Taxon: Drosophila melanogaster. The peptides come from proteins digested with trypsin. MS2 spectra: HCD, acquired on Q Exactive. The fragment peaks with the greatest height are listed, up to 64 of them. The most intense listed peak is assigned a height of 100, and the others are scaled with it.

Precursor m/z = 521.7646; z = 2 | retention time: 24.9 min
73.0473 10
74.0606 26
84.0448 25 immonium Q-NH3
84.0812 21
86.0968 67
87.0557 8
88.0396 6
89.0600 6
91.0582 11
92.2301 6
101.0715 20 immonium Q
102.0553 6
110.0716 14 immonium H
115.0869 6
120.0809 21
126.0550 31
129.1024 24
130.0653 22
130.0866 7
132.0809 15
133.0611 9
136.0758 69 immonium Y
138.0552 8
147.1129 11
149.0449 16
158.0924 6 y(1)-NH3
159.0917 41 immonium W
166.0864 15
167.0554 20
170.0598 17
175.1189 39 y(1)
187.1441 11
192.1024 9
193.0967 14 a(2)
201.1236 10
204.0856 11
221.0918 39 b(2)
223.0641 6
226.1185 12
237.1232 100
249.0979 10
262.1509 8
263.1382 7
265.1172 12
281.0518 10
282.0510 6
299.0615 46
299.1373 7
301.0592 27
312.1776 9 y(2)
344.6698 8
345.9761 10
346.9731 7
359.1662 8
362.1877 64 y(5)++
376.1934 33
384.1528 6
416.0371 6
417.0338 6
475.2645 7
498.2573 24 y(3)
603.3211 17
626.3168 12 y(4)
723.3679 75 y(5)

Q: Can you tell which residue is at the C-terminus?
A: R = arginine.

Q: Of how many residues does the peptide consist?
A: Its length is 8 residues.

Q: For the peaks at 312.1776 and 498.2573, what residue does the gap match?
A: The residue matching the gap of 186.0797 is tryptophan (W), residue mass 186.0793.

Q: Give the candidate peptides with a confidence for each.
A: YGVPQWHR (confidence 99%)

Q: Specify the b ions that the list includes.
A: b2.

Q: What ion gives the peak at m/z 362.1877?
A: The ion at m/z 362.1877 is y(5)++, corresponding to the last 5 residues (PQWHR), charge 2+.

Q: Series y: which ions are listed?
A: y1, y2, y3, y4 and y5.

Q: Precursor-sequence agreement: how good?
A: The theoretical m/z is 521.7645, which gives an error of +0.2 ppm.